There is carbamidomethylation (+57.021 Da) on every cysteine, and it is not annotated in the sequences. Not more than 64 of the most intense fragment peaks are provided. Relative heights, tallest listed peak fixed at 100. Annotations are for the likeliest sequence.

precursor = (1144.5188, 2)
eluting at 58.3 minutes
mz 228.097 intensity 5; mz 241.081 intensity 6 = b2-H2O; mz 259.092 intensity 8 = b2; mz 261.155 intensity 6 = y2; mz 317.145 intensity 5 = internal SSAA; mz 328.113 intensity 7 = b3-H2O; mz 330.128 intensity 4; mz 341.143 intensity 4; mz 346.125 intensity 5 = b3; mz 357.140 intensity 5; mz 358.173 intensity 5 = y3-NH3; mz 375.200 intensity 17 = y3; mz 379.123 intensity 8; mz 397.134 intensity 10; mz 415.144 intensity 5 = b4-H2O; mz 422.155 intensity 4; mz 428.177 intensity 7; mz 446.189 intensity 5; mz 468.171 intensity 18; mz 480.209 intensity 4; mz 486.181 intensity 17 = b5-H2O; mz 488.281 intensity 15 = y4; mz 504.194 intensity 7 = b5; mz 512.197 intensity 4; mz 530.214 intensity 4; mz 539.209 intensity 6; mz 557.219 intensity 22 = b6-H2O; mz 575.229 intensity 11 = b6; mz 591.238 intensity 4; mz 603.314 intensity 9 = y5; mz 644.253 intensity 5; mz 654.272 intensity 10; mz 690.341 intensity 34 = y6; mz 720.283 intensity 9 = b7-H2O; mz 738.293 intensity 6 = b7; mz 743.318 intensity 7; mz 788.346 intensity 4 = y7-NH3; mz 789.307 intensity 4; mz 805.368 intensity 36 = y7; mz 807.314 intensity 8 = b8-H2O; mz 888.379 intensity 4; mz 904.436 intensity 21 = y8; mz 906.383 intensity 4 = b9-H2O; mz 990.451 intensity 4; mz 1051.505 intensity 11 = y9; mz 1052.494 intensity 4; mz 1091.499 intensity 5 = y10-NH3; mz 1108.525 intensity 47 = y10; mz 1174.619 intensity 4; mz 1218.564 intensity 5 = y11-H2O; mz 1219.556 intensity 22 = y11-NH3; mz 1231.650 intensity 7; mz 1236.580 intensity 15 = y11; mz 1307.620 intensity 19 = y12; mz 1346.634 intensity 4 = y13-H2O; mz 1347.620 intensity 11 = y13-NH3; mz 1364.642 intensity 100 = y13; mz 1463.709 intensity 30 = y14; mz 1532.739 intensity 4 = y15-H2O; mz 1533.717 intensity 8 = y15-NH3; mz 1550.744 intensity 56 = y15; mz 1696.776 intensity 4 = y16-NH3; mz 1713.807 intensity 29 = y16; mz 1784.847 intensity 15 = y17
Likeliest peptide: EESSAAYSVGAQGFVDSDINNK 0.99
Calculated mass: 2287.0240 Da; Error: -0.4 ppm; Share of listed intensity explained: 82%; Backbone bonds with an ion: 18 of 21; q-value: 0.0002; Precursor neutral mass: 2287.023 Da

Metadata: Sample organism: Segatella baroniae B14. Digestion: trypsin. Data were collected with HCD fragmentation on Q Exactive HF.